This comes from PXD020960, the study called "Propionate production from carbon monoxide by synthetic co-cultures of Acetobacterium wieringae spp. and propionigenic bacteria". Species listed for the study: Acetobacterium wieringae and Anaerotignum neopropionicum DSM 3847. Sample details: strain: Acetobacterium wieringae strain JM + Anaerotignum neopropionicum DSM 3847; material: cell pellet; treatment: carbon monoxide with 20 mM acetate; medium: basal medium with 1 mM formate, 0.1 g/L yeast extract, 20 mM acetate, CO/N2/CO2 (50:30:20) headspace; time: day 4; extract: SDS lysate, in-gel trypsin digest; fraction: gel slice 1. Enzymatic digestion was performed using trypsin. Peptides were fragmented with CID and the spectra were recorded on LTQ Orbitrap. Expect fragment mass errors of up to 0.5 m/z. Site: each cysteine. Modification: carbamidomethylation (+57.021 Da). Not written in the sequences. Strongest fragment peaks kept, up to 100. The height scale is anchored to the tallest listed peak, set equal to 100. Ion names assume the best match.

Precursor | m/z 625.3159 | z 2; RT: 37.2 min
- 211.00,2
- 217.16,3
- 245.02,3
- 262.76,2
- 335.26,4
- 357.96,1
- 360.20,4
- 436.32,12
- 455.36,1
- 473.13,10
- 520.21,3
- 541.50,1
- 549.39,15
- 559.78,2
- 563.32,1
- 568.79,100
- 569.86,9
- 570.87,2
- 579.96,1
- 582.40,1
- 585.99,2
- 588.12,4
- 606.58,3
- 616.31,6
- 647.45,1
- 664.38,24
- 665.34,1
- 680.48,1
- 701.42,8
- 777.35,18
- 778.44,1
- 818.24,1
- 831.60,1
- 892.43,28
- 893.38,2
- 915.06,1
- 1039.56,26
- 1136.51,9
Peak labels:
- 335.26: y2
- 436.32: y3
- 549.39: y4
- 664.38: y5
- 777.35: y6
- 892.43: y7
- 1039.56: y8
- 520.21: y8++
- 1136.51: y9
- 568.79: y9++
- 473.13: b4
- 701.42: b6
- 616.31: prec-H2O++
- 665.34: y5 isotope
- 778.44: y6 isotope
- 893.38: y7 isotope
First choice: IPFDLDITCR (0.99)
Monoisotopic mass: 1248.6173 Da | Error: -0.0 ppm | Bonds covered: 8 of 9 | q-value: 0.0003 | Protein: Fumarylacetoacetate hydrolase family protein (ACWI_28430, A0A1F2PF67) | Organism: Acetobacterium wieringae | Order not shown by the fragments: C9-R10